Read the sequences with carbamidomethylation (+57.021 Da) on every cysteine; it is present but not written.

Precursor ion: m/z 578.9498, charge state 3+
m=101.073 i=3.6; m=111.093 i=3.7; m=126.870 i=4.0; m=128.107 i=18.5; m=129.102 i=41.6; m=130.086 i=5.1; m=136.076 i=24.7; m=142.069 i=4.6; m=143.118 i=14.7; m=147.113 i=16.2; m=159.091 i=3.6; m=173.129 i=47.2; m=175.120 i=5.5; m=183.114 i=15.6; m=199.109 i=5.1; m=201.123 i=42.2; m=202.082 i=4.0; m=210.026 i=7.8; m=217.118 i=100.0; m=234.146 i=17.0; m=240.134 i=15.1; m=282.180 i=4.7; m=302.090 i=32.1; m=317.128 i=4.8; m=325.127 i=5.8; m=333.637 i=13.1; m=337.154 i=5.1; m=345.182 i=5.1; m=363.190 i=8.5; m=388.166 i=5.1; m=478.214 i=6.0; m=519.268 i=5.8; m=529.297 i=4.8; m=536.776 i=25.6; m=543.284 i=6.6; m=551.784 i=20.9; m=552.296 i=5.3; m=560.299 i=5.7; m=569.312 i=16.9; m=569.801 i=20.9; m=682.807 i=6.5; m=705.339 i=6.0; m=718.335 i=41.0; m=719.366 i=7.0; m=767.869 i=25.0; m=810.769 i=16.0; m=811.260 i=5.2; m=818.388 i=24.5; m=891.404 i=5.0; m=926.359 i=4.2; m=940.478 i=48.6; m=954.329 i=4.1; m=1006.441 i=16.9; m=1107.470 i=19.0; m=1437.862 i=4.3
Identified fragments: 147.113 -> y1 +K, 234.146 -> y2 +S, 363.190 -> y3 +E, 478.214 -> y4 +D, 705.339 -> y6 +NL, 891.404 -> y8 +AD, 1006.441 -> y9 +D, 1107.470 -> y10 +T, 682.807 -> y12^2 +EK, 718.335 -> y13^2 +A, 767.869 -> y14^2 +V, 818.388 -> y15^2 +T, 201.123 -> b2 +VT, 129.102 -> y1-18, 130.086 -> y1-17, 217.118 -> y2-17, 345.182 -> y3-18, 183.114 -> b2-18, 282.180 -> b3-18, 173.129 -> a2
Likeliest peptide: VTVAEKTDADNLDESK
Probability: 99%
Molecular formula: C71H119N19O31; Calculated mass: 1733.8319 Da; Precursor error: -2.5 ppm; Matched intensity: 54%; Cleavages seen: 12 of 15; Protein: DZANK-type domain-containing protein (BSQ49_01395, A0A3S6QM23)

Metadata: The proteins underwent trypsin digestion. Spectra were recorded on Q Exactive HF using HCD fragmentation.